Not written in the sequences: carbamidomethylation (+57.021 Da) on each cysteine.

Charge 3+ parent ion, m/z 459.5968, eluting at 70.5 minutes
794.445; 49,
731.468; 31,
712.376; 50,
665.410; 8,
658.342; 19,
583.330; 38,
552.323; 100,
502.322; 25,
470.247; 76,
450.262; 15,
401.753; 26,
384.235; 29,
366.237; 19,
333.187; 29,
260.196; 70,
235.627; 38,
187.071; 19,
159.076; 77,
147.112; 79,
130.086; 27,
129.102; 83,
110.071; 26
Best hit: RVGAPAIELHTGR (99%)
Modified residues: none
Error: +0.1 ppm
Matched intensity: 56%
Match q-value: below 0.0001
Protein: Pyridoxine 5'-phosphate synthase (pdxJ, Q88MY2)
Position in protein: 149-161
Protein's organism: Pseudomonas putida
Neutral mass: 1375.769 Da
Stretches of unproven order: R1-A4, P5-A6, T11-R13
Labelled peaks: y3 333.187, y4 470.247, y4^2+ 235.627, y5 583.330, y6 712.376, b4 384.235, b6 552.323, b7 665.410, b8 794.445, internal TG 159.076, imm(H) 110.071

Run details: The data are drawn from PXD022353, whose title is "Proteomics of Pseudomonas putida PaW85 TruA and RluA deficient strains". Species: Pseudomonas putida KT2440. The digest was prepared with trypsin. MS instrument: LTQ Orbitrap XL.